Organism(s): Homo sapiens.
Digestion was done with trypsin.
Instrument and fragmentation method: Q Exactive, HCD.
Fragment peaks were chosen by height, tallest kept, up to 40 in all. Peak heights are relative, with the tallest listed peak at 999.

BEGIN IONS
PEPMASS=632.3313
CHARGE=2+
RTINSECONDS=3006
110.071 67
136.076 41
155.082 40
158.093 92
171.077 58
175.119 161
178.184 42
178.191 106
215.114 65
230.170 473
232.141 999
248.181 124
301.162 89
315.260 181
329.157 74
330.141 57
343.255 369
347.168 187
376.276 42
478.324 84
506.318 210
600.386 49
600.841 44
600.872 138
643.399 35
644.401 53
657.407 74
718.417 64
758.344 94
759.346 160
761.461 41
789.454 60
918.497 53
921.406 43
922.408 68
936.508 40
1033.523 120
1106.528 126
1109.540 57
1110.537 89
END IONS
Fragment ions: 175.119 -> y1, 232.141 -> y2, 347.168 -> y3, 758.344 -> y8, 921.406 -> y9, 343.255 -> b1, 506.318 -> b2, 158.093 -> y1-NH3, 215.114 -> y2-NH3, 329.157 -> y3-H2O, 330.141 -> y3-NH3, 315.260 -> a1, 478.324 -> a2, 155.082 -> internal-PG, 136.076 -> immonium Y, 230.170 -> tag ion
Peptide: (tmt)-LYPGGAEN(deam)GR - 0.99
Mods: a TMT 6/10/11-plex tag on the N-terminus and deamidation on N8
Molecular formula: C52[13C]4H87N14[15N]O18
Protein: GDH/6PGL endoplasmic bifunctional protein (H6PD, O95479)
Protein positions: 500-509
Species: Homo sapiens